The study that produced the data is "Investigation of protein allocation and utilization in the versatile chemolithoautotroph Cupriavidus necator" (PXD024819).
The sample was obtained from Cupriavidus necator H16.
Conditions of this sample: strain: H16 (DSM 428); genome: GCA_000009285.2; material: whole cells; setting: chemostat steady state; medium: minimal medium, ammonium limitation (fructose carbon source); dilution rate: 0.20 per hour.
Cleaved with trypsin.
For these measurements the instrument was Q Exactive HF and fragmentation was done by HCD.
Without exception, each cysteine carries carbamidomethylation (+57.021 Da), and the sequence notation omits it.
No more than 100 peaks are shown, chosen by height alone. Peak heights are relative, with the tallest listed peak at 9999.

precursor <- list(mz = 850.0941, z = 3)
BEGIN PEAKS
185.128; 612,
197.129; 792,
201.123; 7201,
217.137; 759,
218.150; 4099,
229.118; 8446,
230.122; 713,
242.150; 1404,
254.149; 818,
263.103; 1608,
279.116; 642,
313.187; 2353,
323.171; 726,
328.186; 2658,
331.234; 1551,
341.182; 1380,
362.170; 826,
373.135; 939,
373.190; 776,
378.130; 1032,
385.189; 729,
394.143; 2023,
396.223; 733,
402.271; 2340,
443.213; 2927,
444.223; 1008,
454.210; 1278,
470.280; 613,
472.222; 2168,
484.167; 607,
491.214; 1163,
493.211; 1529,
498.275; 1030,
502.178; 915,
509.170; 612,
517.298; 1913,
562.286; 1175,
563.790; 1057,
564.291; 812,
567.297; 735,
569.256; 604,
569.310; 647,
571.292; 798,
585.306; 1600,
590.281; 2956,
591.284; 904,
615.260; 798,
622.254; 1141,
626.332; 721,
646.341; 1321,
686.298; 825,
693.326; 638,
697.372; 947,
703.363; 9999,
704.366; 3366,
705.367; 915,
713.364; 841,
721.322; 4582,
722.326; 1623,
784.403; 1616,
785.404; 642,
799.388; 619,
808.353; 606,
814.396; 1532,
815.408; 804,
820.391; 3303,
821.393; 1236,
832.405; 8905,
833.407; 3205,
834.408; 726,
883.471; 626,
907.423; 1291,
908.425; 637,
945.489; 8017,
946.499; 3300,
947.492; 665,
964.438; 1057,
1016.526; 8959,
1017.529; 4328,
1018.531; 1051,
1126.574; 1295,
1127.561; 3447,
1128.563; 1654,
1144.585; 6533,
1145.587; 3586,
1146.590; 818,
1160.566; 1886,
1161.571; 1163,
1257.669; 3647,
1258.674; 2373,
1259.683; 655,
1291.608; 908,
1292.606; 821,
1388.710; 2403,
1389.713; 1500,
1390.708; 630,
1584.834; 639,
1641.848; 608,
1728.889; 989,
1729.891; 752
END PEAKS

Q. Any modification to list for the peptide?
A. Yes. The peptide carries the following: deamidation on N20.

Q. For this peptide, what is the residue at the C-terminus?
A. K, lysine.

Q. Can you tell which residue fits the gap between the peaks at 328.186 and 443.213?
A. Here the gap is 115.027, a match for aspartate (D) with its residue mass of 115.027.

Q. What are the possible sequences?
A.
#1 DLVDFMVSGPVMIQALEGEN[Deamidated]AIAK - confident, 99%

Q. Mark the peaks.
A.
218.150 → y2
331.234 → y3
402.271 → y4
517.298 → y5
646.341 → y6
703.363 → y7
832.405 → y8
945.489 → y9
1016.526 → y10
1144.585 → y11
1257.669 → y12
1388.710 → y13
1584.834 → y15
1641.848 → y16
1728.889 → y17
229.118 → b2
328.186 → b3
443.213 → b4
590.281 → b5
721.322 → b6
820.391 → b7
907.423 → b8
964.438 → b9
1160.566 → b11
1291.608 → b12
814.396 → y8-H2O
1126.574 → y11-H2O
1127.561 → y11-NH3
563.790 → y11-H2O²⁺
784.403 → y15-NH3²⁺
201.123 → a2
562.286 → a5
693.326 → a6
185.128 → internal AL
197.129 → internal PV
242.150 → internal IQ
254.149 → internal GPV
263.103 → internal DF
279.116 → internal FM
313.187 → internal IQA
341.182 → internal VSGP
362.170 → internal VDF
373.135 → internal GEN[Deamidated]A
373.190 → internal MIQ
385.189 → internal GPVM
394.143 → internal DFM
493.211 → internal VDFM
569.310 → internal PVMIQ
230.122 → b2 M+1
564.291 → y11-H2O²⁺ M+1
591.284 → b5 M+1
704.366 → y7 M+1
705.367 → y7 M+2
722.326 → b6 M+1
821.393 → b7 M+1
833.407 → y8 M+1
834.408 → y8 M+2
908.425 → b8 M+1
946.499 → y9 M+1
1017.529 → y10 M+1
1018.531 → y10 M+2
1128.563 → y11-NH3 M+1
1145.587 → y11 M+1
1146.590 → y11 M+2
1161.571 → b11 M+1
1258.674 → y12 M+1
1259.683 → y12 M+2
1292.606 → b12 M+1
1389.713 → y13 M+1
1390.708 → y13 M+2
1729.891 → y17 M+1

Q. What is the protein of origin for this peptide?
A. Nucleoside diphosphate kinase (ndk, Q0K958), residues 62 to 85.

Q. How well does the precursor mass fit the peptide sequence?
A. With a calculated m/z of 850.0940, the error comes to +0.2 ppm.